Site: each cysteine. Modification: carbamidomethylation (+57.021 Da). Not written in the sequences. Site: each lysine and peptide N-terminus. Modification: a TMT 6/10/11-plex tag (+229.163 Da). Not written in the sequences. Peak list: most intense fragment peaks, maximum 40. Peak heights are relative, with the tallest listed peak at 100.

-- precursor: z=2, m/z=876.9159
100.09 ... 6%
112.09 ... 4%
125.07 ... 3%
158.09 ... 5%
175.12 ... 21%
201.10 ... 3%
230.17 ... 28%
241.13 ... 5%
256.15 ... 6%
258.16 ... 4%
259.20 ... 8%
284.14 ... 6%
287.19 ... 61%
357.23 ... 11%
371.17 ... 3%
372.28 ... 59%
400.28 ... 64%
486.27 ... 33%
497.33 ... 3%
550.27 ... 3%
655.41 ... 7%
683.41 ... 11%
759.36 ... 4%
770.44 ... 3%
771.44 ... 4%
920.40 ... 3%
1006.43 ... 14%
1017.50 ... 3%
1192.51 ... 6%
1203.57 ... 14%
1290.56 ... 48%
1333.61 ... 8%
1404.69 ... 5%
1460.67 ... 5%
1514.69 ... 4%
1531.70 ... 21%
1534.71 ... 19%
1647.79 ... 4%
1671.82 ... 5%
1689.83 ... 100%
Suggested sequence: GLPWSCSADEVM(+15.99)R - secure, 99%
PTMs: oxidation on M12
Theoretical neutral mass: 1751.8174 Da
Error: -0.1 ppm
Explained intensity: 61%
Species: Homo sapiens
Neutral mass: 1751.817 Da
Stretches of unproven order: C6-S7, A8-D9, E10-M12
Fragment assignments: 175.12 [y_1], 550.27 [y_4], 287.19 [b_1], 400.28 [b_2], 497.33 [b_3], 683.41 [b_4], 770.44 [b_5], 1017.50 [b_7], 1203.57 [b_9], 158.09 [y_1-NH3], 258.16 [y_2-CH4SO], 357.23 [y_3-CH4SO], 486.27 [y_4-CH4SO], 759.36 [y_7-CH4SO], 1006.43 [y_9-CH4SO], 1192.51 [y_10-CH4SO], 259.20 [a_1], 372.28 [a_2], 655.41 [a_4], 256.15 [PW-CO internal], 284.14 [PW internal], 371.17 [PWS internal], 112.09 [Imm-R-NH3], 230.17 [cleaved tag]

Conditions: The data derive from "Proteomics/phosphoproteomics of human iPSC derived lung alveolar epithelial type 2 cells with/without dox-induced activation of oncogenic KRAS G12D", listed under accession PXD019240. Sample species: Homo sapiens. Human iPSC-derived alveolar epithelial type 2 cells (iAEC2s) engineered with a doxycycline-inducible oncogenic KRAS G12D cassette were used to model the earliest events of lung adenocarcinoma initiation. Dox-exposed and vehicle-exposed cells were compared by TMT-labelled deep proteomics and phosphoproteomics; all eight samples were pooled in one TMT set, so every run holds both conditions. The digest was prepared with trypsin. Tandem mass spectra were obtained on Q Exactive HF-X. Fragment m/z values are singly charged equivalents where a charge could be assigned, and as recorded otherwise.